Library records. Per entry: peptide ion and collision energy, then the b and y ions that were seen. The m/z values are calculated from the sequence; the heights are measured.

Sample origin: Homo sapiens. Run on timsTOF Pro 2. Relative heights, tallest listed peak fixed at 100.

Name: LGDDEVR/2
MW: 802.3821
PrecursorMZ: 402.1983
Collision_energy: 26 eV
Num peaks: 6
274.187 15 y2
401.167 4 b4
403.230 30 y3
518.257 32 y4
633.284 23 y5
690.305 100 y6

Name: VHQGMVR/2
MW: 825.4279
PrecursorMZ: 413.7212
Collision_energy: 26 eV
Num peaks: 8
237.135 15 b2
274.187 20 y2
365.193 12 b3
405.228 14 y3
462.249 28 y4
553.255 11 b5
590.308 100 y5
727.367 7 y6

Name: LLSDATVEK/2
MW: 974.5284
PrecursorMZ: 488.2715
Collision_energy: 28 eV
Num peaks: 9
227.175 11 b2
276.155 9 y2
314.207 3 b3
375.224 14 y3
476.271 13 y4
547.309 16 y5
662.336 36 y6
749.368 100 y7
862.452 41 y8

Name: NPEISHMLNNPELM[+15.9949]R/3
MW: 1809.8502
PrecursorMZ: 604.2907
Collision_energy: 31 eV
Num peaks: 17
322.154 38 y2
331.171 72 y5^2+
435.238 73 y3
461.726 66 b8^2+
518.748 68 b9^2+
541.262 39 b5
564.281 46 y4
567.276 100 y9^2+
575.769 92 b10^2+
661.334 49 y5
678.321 34 b6
679.321 91 y11^2+
735.863 58 y12^2+
775.377 28 y6
800.385 62 y13^2+
889.420 57 y7
1036.488 16 b9

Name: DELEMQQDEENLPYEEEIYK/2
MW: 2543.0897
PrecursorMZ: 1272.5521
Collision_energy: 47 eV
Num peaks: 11
423.260 86 y3
487.203 81 b4
552.303 100 y4
618.244 72 b5
681.345 71 y5
746.303 17 b6
989.388 40 b8
1070.504 79 y8
1118.431 57 b9
1183.588 52 y9
1297.631 48 y10

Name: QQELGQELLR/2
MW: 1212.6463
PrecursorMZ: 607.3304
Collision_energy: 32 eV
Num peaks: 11
257.124 11 b2
288.203 12 y2
386.167 8 b3
401.287 11 y3
530.330 24 y4
556.273 8 b5
658.388 15 y5
715.410 100 y6
828.494 23 y7
957.536 10 y8
1085.595 7 y9

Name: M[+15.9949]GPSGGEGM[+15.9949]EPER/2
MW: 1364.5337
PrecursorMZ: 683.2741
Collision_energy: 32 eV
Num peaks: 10
302.117 100 b3
389.149 50 b4
401.214 67 y3
503.192 48 b6
530.257 48 y4
734.314 21 y6
920.378 17 y8
977.399 19 y9
1064.431 17 y10
1161.484 40 y11

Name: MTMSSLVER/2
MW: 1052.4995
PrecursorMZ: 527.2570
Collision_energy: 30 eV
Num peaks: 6
403.230 57 y3
516.314 71 y4
603.346 46 y5
690.378 100 y6
821.419 75 y7
922.466 76 y8

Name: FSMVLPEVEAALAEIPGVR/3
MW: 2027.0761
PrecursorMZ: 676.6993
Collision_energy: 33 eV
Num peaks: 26
235.108 25 b2
331.209 12 y3
366.148 33 b3
371.216 33 y7^2+
427.758 19 y8^2+
428.262 100 y4
465.217 46 b4
541.346 34 y5
578.301 44 b5
670.388 89 y6
675.353 6 b6
725.899 16 y14^2+
741.425 74 y7
782.441 13 y15^2+
804.396 13 b7
854.509 20 y8
903.464 14 b8
925.547 11 y9
996.584 6 y10
1032.507 3 b9
1103.544 12 b10
1125.626 6 y11
1174.581 5 b11
1224.695 3 y12
1287.665 5 b12
1353.737 3 y13

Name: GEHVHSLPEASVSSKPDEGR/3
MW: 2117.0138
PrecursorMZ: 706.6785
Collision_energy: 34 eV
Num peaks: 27
324.130 49 b3
361.183 28 y3
423.199 40 b4
438.215 48 y8^2+
476.210 24 y4
487.749 64 y9^2+
493.738 55 b9^2+
529.257 40 b10^2+
531.265 64 y10^2+
560.258 29 b5
566.783 29 y11^2+
572.773 28 b11^2+
573.263 49 y5
622.307 38 b12^2+
679.831 33 y13^2+
701.358 43 y6
760.374 30 b7
779.889 100 y15^2+
788.390 38 y7
848.418 10 y16^2+
875.422 48 y8
879.426 49 b17^2+
972.458 34 b19^2+
974.490 11 y9
986.469 10 b9
1061.522 23 y10
1144.538 35 b11

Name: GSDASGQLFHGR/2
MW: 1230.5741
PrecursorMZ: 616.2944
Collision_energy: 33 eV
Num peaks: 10
232.140 98 y2
331.125 100 b4
369.199 77 y3
516.268 25 y4
629.352 81 y5
757.410 77 y6
814.432 44 y7
901.464 92 y8
972.501 50 y9
1087.528 73 y10

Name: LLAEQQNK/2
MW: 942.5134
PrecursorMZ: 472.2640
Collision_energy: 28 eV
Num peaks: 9
227.175 5 b2
261.156 18 y2
298.213 11 b3
389.214 16 y3
517.273 13 y4
646.315 17 y5
717.353 100 y6
797.415 2 b7
830.437 19 y7